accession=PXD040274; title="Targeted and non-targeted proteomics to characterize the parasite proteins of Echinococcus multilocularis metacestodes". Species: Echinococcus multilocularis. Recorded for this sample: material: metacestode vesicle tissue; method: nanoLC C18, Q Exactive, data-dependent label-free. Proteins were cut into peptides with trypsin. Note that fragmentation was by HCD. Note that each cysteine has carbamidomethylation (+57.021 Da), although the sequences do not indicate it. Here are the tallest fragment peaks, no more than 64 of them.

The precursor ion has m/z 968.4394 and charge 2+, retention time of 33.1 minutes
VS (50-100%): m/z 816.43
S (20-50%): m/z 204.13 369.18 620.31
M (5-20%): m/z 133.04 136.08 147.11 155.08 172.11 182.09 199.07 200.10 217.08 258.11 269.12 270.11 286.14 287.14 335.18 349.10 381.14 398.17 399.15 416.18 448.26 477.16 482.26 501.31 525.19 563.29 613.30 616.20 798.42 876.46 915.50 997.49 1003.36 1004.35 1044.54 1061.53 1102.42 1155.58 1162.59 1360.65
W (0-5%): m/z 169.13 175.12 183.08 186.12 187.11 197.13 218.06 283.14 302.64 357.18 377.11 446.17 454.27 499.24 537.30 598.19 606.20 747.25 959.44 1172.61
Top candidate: QASECGMQEVPVGDLMGK
Match confidence: near certain, 99%
Mods: only the fixed ones; Precursor mass error: +5.5 ppm; Cleavages seen: 14 of 17; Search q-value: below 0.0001; Protein match: Spectrin alpha actinin (EmuJ_000151600, A0A087VZH0); Position in protein: 968-985; Order not fixed by the main ion series: Q1-A2, G6-M7, P11-V12
Peaks accounted for: 133.04 -> Imm-C(cam); 147.11 -> y1+; 169.13 -> internal VP-CO; 172.11 -> a2+; 182.09 -> b2-H2O+; 183.08 -> b2-NH3+; 186.12 -> y2-H2O+; 187.11 -> y2-NH3+; 197.13 -> internal VP; 199.07 -> internal SE-H2O; 200.10 -> b2+; 204.13 -> y2+; 217.08 -> internal SE; 218.06 -> internal CG; 258.11 -> internal QE; 269.12 -> b3-H2O+; 270.11 -> b3-NH3+; 286.14 -> internal GDL; 287.14 -> b3+; 335.18 -> y3+; 349.10 -> internal CGM; 357.18 -> internal QEV; 369.18 -> internal PVGD; 377.11 -> internal SEC; 398.17 -> b4-H2O+; 399.15 -> b4-NH3+; 416.18 -> b4+; 446.17 -> internal GMQE; 448.26 -> y4+; 477.16 -> internal CGMQ; 482.26 -> internal PVGDL; 563.29 -> y5+; 613.30 -> internal PVGDLM; 616.20 -> b6-NH3+; 620.31 -> y6+; 747.25 -> b7-NH3+; 798.42 -> y8-H2O+; 816.43 -> y8+; 915.50 -> y9+; 1003.36 -> b9-H2O+; 1004.35 -> b9-NH3+; 1044.54 -> y10+; 1102.42 -> b10-H2O+; 1155.58 -> y11-NH3+; 1172.61 -> y11+; 1360.65 -> y13+